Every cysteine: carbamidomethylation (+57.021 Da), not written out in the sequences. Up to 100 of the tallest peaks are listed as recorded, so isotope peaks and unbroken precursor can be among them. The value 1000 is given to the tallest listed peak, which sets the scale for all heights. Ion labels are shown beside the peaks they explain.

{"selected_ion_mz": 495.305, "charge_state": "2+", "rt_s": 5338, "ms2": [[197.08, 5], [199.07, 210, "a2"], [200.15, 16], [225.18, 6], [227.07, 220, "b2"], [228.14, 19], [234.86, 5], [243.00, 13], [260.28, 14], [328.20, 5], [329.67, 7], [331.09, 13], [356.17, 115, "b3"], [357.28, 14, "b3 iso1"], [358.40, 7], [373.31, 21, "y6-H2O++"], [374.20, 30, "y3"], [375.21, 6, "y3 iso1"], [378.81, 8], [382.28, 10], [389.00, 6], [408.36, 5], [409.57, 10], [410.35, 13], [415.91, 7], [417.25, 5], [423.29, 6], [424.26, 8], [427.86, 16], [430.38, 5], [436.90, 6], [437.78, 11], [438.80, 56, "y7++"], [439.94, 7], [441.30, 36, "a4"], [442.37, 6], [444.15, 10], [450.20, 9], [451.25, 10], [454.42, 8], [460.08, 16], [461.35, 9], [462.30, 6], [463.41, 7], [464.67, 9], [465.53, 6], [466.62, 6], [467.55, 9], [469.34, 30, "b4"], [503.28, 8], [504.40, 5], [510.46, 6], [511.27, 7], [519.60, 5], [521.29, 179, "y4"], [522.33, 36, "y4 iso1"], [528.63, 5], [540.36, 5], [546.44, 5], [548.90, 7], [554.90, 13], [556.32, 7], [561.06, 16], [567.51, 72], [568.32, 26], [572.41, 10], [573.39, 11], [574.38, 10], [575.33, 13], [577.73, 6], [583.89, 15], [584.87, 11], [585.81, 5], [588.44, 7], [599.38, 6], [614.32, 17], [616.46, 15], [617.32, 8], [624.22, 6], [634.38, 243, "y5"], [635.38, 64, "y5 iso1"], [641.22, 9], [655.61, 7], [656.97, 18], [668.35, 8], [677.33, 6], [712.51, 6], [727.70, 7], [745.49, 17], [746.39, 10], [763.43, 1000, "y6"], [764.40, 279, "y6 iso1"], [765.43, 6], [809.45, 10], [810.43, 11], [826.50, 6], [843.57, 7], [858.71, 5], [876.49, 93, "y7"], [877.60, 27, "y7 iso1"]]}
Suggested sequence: ILEIFNIK (confident)
Modifications: none
Chemical formula: C48H80N10O12
Intensity explained: 77%
Bond coverage: 5 of 7
From protein: Cysteine--tRNA ligase (cysS, Q5ZZP6)
Organism: Mesomycoplasma hyopneumoniae
Order not fixed by the main ion series: N6-K8

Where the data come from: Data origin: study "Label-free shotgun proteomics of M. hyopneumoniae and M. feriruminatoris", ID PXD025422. The study covers Mesomycoplasma hyopneumoniae 232 and Mycoplasma feriruminatoris. Proteolytic enzyme: trypsin. MS/MS on LTQ Orbitrap Velos, fragmentation by CID. Expect fragment mass errors of up to 0.5 m/z.